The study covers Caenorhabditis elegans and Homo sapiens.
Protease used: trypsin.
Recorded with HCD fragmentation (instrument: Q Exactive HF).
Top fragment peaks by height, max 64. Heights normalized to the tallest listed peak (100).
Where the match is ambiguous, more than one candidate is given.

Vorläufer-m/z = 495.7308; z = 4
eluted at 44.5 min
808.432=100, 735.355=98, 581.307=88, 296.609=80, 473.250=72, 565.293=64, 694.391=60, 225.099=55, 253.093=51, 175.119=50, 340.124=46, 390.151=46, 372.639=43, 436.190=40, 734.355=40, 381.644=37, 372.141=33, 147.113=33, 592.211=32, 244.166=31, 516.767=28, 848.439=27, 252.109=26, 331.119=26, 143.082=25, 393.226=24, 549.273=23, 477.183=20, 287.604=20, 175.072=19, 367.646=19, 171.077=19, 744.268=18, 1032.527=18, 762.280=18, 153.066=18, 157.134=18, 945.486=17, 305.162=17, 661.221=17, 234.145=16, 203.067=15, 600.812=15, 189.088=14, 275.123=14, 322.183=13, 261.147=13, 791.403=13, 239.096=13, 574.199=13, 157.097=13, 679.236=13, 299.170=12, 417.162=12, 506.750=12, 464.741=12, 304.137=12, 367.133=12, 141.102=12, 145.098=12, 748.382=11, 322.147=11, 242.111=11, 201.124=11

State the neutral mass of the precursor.
From (m/z − 1.00728) × 4 we get 1978.894 Da.

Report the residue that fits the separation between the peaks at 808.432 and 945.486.
Observed difference: 137.054. Matching residue: histidine (H). Residue mass: 137.059.

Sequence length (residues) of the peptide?
Number of residues: 18.

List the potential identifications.
DHHSDSTAPSHNLSTAFR - 99%

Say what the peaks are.
808.432 is y7, 581.307 is y5, 296.609 is b5^2, 473.250 is y8^2, 565.293 is y10^2, 694.391 is y6, 225.099 is a2, 253.093 is b2, 175.119 is y1, 340.124 is b6^2, 390.151 is b3, 381.644 is b7-H2O^2, 372.141 is b3-H2O, 592.211 is b5, 516.767 is y9^2, 252.109 is internal-HN, 331.119 is b6-H2O^2, 393.226 is y3, 477.183 is b4, 287.604 is b5-H2O^2, 175.072 is internal-SD-CO, 171.077 is internal-ST-H2O, 1032.527 is y9, 762.280 is b7-H2O, 945.486 is y8, 305.162 is y2-NH3, 203.067 is internal-SD, 600.812 is y11^2, 189.088 is internal-ST, 322.183 is y2, 791.403 is y7-NH3, 239.096 is b4^2, 574.199 is b5-H2O, 679.236 is b6, 417.162 is b8-H2O^2, 464.741 is y8-NH3^2, 201.124 is internal-LS